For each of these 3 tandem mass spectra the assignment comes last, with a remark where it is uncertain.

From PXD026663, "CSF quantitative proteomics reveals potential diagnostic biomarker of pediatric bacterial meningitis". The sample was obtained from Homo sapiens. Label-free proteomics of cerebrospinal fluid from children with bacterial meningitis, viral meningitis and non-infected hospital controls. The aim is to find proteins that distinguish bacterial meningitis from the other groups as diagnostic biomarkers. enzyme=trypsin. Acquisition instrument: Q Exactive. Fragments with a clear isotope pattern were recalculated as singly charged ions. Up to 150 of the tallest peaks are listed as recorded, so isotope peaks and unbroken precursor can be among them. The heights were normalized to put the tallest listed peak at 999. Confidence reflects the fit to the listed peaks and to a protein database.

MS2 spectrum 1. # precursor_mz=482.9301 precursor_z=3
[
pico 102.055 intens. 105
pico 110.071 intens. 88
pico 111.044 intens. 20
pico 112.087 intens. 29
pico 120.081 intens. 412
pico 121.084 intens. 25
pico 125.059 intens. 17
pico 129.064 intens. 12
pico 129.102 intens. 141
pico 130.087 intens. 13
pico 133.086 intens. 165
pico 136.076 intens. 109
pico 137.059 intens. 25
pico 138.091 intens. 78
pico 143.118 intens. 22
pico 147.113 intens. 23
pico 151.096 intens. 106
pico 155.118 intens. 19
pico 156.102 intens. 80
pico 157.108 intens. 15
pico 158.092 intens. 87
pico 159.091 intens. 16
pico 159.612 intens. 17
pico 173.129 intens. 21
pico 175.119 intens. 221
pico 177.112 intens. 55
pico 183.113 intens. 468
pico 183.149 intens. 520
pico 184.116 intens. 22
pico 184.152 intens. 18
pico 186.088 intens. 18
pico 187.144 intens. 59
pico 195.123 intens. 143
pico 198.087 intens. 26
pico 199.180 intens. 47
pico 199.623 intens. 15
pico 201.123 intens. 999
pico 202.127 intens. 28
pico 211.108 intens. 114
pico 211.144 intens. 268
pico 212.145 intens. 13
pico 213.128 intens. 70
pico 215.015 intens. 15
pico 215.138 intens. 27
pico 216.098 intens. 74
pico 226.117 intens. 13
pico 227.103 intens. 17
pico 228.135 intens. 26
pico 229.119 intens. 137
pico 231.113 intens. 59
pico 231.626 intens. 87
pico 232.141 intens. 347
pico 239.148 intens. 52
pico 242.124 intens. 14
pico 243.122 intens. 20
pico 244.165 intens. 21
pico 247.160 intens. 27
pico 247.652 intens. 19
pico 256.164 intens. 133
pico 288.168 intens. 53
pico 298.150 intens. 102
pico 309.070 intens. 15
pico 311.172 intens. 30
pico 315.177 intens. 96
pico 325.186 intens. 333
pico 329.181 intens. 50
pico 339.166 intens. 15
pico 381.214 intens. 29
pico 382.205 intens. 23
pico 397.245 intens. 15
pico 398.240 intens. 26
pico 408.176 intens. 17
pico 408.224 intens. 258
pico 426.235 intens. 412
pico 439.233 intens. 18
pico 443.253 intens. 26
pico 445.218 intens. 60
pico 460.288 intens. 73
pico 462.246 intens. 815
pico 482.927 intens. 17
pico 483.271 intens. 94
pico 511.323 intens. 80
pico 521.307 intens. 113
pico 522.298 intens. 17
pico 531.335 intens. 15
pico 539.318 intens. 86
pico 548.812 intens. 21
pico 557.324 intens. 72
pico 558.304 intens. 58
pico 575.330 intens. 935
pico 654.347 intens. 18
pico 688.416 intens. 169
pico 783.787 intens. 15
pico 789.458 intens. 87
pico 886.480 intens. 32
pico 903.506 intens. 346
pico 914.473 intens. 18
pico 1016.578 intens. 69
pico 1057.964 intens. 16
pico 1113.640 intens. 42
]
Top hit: [+57.0215]-GLPGLPGVP[+15.9949]GMPGPK
ID confidence: 15%
Alternatives: [+57.0215]-GLPGLP[+15.9949]GVPGMPGPK 15%; [+57.0215]-GLPGLPGVPGM[+15.9949]PGPK 10%
These differ only in where the modification sits.
Explained peaks (first sequence):
y1+: 147.113
y2+: 244.165
y3++: 151.096
y4+: 398.240
y4++: 199.623
b2+: 228.135
b3+: 325.186
b4+: 382.205
y1-H2O+: 129.102
y1-NH3+: 130.087
y4-NH3+: 381.214
p+++: 482.927

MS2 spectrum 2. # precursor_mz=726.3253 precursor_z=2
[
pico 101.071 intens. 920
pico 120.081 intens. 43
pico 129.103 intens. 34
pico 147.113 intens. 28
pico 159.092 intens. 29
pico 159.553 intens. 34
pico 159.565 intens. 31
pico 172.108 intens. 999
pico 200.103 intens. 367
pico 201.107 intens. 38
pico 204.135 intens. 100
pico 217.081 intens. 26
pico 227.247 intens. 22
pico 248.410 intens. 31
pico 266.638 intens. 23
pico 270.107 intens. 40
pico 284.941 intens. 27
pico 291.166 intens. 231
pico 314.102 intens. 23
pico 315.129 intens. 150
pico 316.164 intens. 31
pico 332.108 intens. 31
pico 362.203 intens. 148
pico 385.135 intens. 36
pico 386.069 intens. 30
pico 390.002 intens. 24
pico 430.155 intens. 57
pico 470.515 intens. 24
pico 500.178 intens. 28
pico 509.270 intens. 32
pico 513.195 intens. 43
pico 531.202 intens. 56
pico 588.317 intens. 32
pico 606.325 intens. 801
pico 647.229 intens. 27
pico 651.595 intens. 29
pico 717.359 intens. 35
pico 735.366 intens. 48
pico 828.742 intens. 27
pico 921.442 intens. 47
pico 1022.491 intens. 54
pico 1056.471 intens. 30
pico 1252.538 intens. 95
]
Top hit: [+57.0215]-AADDTWEPFASGK
ID confidence: 75%
Explained peaks:
y1+: 147.113
y2+: 204.135
y3+: 291.166
y4+: 362.203
y5+: 509.270
y6+: 606.325
y7+: 735.366
y8+: 921.442
y9+: 1022.491
y11+: 1252.538
b2+: 200.103
b3+: 315.129
b4+: 430.155
b5+: 531.202
y1-H2O+: 129.103
y6-H2O+: 588.317
y7-H2O+: 717.359
b5-H2O+: 513.195
a1+: 101.071
a2+: 172.108
DT internal: 217.081
PFA internal: 316.164
DDT internal: 332.108
imm F: 120.081
imm W: 159.092
b2+ 13C: 201.107

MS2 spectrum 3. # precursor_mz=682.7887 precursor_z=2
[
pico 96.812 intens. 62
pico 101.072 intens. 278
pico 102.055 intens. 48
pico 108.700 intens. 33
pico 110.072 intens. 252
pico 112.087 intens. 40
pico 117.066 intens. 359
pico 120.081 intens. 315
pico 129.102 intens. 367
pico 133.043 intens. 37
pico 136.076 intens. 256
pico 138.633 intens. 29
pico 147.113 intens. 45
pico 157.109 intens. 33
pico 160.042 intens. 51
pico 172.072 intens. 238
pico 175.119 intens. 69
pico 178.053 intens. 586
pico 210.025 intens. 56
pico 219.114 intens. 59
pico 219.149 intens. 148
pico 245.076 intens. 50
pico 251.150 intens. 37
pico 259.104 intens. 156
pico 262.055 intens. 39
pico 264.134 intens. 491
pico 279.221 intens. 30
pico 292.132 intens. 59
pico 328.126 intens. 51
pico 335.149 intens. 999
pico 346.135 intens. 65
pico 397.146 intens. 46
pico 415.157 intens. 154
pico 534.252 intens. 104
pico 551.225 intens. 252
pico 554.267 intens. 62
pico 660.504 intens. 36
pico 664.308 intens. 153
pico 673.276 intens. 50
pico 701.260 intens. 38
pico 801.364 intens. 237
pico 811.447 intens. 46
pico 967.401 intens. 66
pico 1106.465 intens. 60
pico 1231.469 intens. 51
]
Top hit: [+57.0215]-SNSSMHITDC[+57.0215]R
ID confidence: 70%
Explained peaks:
y1+: 175.119
y2+: 335.149
y4+: 551.225
y5+: 664.308
y6+: 801.364
y9+: 1106.465
b2+: 259.104
b3+: 346.135
b6+: 701.260
y1-H2O+: 157.109
b3-H2O+: 328.126
b4-H2O+: 415.157
a1+: 117.066
a6+: 673.276
HI internal: 251.150
imm H: 110.072
imm R-NH3: 112.087
imm C(cam): 133.043